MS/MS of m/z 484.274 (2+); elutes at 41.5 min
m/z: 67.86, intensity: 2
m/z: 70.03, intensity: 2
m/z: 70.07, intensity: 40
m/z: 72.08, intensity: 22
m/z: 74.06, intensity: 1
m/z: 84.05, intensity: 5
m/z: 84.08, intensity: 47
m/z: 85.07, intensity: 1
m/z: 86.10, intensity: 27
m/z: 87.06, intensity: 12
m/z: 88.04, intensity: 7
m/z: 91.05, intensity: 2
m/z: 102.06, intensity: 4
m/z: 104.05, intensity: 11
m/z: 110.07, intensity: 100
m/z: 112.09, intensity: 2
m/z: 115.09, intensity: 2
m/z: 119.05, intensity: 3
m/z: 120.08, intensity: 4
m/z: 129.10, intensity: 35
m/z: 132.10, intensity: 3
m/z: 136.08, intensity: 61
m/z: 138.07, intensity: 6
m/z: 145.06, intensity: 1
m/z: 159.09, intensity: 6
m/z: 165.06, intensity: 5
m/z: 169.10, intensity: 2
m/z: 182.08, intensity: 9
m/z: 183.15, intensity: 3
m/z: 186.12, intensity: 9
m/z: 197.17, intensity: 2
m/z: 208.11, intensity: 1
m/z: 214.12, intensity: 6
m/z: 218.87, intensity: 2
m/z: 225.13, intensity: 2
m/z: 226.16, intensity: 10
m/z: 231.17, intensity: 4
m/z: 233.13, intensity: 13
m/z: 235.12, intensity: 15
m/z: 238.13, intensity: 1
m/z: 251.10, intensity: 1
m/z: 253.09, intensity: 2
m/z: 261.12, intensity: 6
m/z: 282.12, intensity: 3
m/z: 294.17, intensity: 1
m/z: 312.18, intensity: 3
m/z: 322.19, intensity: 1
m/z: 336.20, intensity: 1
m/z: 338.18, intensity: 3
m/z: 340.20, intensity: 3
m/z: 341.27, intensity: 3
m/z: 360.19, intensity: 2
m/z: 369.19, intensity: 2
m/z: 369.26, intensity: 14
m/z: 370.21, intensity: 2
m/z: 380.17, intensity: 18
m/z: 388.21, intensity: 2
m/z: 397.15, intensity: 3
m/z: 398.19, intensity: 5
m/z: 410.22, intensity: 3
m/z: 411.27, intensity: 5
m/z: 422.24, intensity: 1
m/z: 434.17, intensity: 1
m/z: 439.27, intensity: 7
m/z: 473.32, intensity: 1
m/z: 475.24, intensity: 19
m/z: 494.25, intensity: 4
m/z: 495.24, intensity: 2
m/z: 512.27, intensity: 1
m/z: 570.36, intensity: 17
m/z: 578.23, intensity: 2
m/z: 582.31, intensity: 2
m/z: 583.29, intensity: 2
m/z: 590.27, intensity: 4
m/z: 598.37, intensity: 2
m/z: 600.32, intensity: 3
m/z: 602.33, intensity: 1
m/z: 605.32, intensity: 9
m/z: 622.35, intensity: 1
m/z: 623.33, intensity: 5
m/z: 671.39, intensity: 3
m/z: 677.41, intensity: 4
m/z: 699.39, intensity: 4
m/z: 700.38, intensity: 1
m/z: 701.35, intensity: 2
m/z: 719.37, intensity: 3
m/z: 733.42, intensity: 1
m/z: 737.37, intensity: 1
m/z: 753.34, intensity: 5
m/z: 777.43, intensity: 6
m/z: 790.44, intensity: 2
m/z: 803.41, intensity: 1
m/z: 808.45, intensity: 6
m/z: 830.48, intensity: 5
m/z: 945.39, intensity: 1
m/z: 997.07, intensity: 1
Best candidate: HPYPKNVL
Confidence: 0.99
Also possible: n/a
Modified residues: none | Intensity explained: 66% | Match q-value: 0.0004 | Protein match: Coiled-coil and C2 domain-containing protein 2A (CC2D2A, Q9P2K1) | Protein positions: 1600-1607 | Measured neutral mass: 966.533 Da
Peak labels: 110.07 -> imm H, 136.08 -> imm Y, 84.08 -> imm K-NH3, 70.07 -> imm P, 86.10 -> imm L/I, 72.08 -> imm V, 380.17 -> b3-H2O, 570.36 -> y5, 235.12 -> b2, 233.13 -> int(PY-CO), 87.06 -> imm N, 226.16 -> int(PK), 186.12 -> int(NV-CO), 605.32 -> b5-H2O, 439.27 -> int(PKNV), 214.12 -> int(NV), 261.12 -> int(PY), 623.33 -> b5, 830.48 -> y7, 398.19 -> b3, 231.17 -> y2, 699.39 -> int(PYPKNV), 340.20 -> int(PKN), 132.10 -> y1, 719.37 -> b6-H2O, 410.22 -> b7-NH3 2+, 600.32 -> int(PYPKN), 369.19 -> b6 2+, 360.19 -> b6-H2O 2+, 495.24 -> b4, 737.37 -> b6, 733.42 -> y6, 473.32 -> y4

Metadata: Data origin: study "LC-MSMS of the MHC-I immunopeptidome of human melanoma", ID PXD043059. The sample is from Homo sapiens. Sample details: extract: MHC class I immunoprecipitated peptides. No digest: the peptides were measured without adding a protease. The mass spectrometer was orbitrap.